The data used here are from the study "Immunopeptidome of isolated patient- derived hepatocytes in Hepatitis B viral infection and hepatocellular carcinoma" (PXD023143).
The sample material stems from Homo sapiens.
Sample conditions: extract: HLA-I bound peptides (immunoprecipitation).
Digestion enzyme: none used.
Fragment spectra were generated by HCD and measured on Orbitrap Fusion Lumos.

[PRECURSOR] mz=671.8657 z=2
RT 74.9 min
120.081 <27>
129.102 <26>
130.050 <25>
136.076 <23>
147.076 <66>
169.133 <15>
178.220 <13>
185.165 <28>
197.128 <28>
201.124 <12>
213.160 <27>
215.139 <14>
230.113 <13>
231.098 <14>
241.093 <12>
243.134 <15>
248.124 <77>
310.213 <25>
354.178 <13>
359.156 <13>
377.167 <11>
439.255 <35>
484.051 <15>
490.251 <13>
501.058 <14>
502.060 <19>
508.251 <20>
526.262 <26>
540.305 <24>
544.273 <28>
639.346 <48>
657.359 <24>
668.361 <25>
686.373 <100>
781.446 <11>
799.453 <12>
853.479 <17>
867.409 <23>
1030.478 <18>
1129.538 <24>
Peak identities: 147.08 y1; 248.12 y2; 377.17 y3; 490.25 y4; 686.37 y6; 799.45 y7; 544.27 b7; 657.36 b8; 853.48 b10; 130.05 y1-NH3; 230.11 y2-H2O; 231.10 y2-NH3; 359.16 y3-H2O; 668.36 y6-H2O; 781.45 y7-H2O; 241.09 b4-H2O; 354.18 b5-H2O; 526.26 b7-H2O; 639.35 b8-H2O; 169.13 internal-PV-CO; 185.17 internal-VI-CO; 197.13 internal-PV; 201.12 internal-SL; 213.16 internal-VI; 215.14 internal-LT; 243.13 internal-IE; 310.21 internal-LPV; 439.26 internal-PVIE; 540.31 internal-PVIET
Proposed sequence: GGGSLTALPVIETQ
Certainty: 90%
Mods: none | Chemical formula: C58H99N15O21 | Theoretical neutral mass: 1341.7140 Da | Mass error: +2.1 ppm | Backbone bonds with an ion: 6 of 13 | Protein: ATP synthase F(1) complex subunit alpha, mitochondrial (ATP5F1A, P25705) | Protein's organism: Homo sapiens | Order not fixed by the main ion series: G1-A7, P9-V10